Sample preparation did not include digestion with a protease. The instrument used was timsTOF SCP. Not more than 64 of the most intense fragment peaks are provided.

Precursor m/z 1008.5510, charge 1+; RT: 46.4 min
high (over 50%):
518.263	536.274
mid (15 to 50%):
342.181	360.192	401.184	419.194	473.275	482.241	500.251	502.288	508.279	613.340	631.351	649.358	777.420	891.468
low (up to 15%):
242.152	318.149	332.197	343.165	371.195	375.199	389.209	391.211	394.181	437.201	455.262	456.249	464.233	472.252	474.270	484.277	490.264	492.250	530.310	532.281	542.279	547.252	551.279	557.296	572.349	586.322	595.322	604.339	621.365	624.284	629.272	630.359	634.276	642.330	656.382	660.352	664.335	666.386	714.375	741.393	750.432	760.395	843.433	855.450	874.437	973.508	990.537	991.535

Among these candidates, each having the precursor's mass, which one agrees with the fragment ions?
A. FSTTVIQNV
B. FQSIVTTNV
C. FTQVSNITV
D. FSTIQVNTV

Answer: A
In terms of matched b and y ions, the counts are 8 for A, 2 for B, 2 for C and 1 for D.

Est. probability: 99%
Fragment ions: 518.263 -> b5-H2O | 536.274 -> b5 | 473.275 -> y4 | 419.194 -> b4-H2O | 649.358 -> b6 | 631.351 -> b6-H2O | 777.420 -> b7 | 508.279 -> a5 | 342.181 -> y3-H2O | 360.192 -> y3 | 891.468 -> b8 | 437.201 -> b4 | 991.535 -> prec-NH3 | 656.382 -> y6-NH3 | 572.349 -> y5 | 455.262 -> y4-H2O | 242.152 -> internal IQ | 389.209 -> internal STTV | 760.395 -> b7-NH3 | 874.437 -> b8-NH3 | 621.365 -> a6 | 990.537 -> prec-H2O | 456.249 -> y4-NH3 | 474.270 -> y4 isotope